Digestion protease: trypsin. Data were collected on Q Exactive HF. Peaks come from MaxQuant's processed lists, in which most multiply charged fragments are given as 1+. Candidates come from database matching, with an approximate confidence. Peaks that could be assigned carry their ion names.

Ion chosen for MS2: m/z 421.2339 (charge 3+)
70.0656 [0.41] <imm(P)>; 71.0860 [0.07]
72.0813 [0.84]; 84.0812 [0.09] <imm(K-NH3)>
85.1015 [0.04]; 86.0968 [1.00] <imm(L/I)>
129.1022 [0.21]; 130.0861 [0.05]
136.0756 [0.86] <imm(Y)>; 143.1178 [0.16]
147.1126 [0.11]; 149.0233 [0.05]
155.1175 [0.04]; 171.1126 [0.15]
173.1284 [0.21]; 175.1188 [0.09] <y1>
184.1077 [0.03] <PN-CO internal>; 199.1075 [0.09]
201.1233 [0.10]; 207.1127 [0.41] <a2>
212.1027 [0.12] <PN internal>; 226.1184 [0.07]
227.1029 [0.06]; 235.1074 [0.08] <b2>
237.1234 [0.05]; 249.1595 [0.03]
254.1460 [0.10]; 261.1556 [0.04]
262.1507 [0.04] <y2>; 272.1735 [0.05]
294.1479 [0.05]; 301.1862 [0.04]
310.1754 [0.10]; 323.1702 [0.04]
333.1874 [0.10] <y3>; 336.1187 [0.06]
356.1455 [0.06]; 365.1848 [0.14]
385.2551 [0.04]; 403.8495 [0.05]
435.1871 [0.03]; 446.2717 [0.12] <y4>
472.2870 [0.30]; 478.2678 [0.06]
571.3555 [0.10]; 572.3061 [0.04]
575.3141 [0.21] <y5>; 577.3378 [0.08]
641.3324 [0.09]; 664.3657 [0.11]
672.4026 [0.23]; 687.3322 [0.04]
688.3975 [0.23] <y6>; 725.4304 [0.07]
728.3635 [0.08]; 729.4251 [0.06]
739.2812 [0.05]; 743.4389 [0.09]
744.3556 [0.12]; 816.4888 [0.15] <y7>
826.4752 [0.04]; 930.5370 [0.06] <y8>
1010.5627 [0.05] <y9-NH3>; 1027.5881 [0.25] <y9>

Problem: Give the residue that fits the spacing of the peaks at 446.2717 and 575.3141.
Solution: The gap is 129.0424, which matches glutamate (E), residue mass 129.0426.

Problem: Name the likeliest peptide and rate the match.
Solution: {"YAPNKLELASR": "99%"}

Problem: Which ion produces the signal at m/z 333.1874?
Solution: What appears at m/z 333.1874 is y3, namely the last 3 residues (ASR), charge 1+.

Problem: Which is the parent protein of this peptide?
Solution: Fumarate reductase flavoprotein subunit (frdA, A0A2K5AQ17), residues 279 to 289.

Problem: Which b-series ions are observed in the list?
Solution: b2.

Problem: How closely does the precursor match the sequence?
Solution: We calculate m/z 421.2348, so the error is -2.2 ppm.